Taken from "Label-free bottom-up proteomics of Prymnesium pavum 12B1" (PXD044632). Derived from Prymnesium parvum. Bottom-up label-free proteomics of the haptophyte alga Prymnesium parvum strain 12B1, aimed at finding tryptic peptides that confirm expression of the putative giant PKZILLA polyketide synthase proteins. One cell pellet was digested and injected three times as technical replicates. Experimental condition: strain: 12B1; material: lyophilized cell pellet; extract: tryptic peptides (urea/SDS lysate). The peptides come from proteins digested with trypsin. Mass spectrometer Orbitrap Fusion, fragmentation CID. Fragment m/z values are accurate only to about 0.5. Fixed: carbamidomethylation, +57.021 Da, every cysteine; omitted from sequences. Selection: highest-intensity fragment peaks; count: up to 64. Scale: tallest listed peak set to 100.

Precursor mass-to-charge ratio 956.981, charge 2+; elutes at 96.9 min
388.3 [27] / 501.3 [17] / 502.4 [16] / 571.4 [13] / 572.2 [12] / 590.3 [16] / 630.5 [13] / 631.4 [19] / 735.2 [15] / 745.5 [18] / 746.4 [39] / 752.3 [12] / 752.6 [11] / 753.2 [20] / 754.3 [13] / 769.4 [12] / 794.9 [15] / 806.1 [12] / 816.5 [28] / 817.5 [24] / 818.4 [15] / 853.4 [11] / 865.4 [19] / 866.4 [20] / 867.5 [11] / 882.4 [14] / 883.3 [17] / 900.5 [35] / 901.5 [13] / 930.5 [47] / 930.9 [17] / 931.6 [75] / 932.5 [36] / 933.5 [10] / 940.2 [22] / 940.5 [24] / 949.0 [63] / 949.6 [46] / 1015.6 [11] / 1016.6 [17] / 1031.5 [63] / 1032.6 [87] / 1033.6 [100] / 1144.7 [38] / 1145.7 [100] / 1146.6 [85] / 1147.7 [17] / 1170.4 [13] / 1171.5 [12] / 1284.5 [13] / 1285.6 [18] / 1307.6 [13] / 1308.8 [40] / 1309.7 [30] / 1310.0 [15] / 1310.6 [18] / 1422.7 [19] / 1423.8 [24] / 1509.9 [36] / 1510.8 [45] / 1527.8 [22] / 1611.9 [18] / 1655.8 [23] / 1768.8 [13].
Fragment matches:
388.3	y3 +QIK
501.3	y4 +L
630.5	y5 +E
745.5	y6 +D
816.5	y7 +A
930.5	y8 +N
1031.5	y9 +T
1144.7	y10 +L
1307.6	y11 +Y
769.4	b7
882.4	b8 +L
752.3	b7-NH3
865.4	b8-NH3
Likeliest peptide: FGVTSNYLTNADELQIK (0.99)
Modified residues: none | Molecular formula: C85H133N21O29 | Calculated monoisotopic mass: 1911.9578 Da | Explained intensity: 18% | Cleavages seen: 9 of 16 | Neutral mass: 1911.947 Da